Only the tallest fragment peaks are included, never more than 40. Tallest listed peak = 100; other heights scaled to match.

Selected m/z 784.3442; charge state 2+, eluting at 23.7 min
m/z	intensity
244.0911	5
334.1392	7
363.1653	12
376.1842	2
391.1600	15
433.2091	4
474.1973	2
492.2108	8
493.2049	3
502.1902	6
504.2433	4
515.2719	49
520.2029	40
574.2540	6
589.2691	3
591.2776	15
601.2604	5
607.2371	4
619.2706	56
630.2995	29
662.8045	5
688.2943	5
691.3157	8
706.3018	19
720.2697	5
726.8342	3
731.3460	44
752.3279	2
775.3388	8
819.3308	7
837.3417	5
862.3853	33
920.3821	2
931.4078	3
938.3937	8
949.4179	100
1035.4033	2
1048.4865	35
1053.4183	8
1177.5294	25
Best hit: DAGFEVSMTDPWGR
Match probability: 0.99
Elemental formula: C68H98N18O23S; Calculated monoisotopic mass: 1566.6773 Da; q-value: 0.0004; Residues the ladder does not order: P11-R14
Fragment annotation: y_4 515.2719; y_5 630.2995; y_6 731.3460; y_7 862.3853; y_8 949.4179; y_9 1048.4865; y_10 1177.5294; y_10++ 589.2691; y_11++ 662.8045; y_12++ 691.3157; y_13++ 726.8342; b_3 244.0911; b_4 391.1600; b_5 520.2029; b_6 619.2706; b_7 706.3018; b_8 837.3417; b_9 938.3937; b_10 1053.4183; y_8-H2O 931.4078; b_5-H2O 502.1902; b_6-H2O 601.2604; b_7-H2O 688.2943; b_8-H2O 819.3308; b_9-H2O 920.3821; b_10-H2O 1035.4033; a_4 363.1653; a_5 492.2108; a_6 591.2776; precursor-H2O++ 775.3388; int GFE 334.1392; int FEV 376.1842; int GFEV 433.2091

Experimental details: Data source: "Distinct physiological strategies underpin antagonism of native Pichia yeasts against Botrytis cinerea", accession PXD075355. The study covers Pichia kudriavzevii and Pichia kluyveri. Experimental condition: material: cells from culture; treatment: mono-culture. The peptides result from digestion with trypsin. Acquisition was done on timsTOF Pro.